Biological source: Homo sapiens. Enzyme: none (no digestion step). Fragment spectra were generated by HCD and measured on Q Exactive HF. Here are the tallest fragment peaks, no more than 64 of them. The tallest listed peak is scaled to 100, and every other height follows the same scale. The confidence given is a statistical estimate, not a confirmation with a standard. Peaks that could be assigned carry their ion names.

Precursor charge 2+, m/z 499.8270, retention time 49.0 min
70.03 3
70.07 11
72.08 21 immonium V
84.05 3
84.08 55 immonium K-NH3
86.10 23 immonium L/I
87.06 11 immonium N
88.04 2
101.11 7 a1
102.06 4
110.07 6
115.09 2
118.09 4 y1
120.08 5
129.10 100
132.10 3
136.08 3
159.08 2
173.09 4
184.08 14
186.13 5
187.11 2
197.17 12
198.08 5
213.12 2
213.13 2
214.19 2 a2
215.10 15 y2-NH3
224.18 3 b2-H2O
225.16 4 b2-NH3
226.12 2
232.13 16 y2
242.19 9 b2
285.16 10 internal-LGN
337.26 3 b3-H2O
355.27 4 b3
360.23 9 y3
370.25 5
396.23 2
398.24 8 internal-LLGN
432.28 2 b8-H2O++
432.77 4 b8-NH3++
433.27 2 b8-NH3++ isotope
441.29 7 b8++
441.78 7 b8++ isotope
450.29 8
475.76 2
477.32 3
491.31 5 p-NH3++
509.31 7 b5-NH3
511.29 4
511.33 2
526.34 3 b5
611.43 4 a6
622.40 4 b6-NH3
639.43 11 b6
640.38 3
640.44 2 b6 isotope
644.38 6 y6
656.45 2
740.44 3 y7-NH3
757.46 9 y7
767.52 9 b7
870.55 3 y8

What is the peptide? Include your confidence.
KLLGNIKNV
Chance of being right: 99%

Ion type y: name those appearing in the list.
y1, y2, y3, y6, y7 and y8.

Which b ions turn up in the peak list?
b2, b3, b5, b6, b7 and b8.

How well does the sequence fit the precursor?
The error is +11.0 ppm, given a calculated m/z of 499.8215.

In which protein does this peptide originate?
Peptidyl-prolyl cis-trans isomerase FKBP3 (FKBP3, Q00688), residues 42 to 50.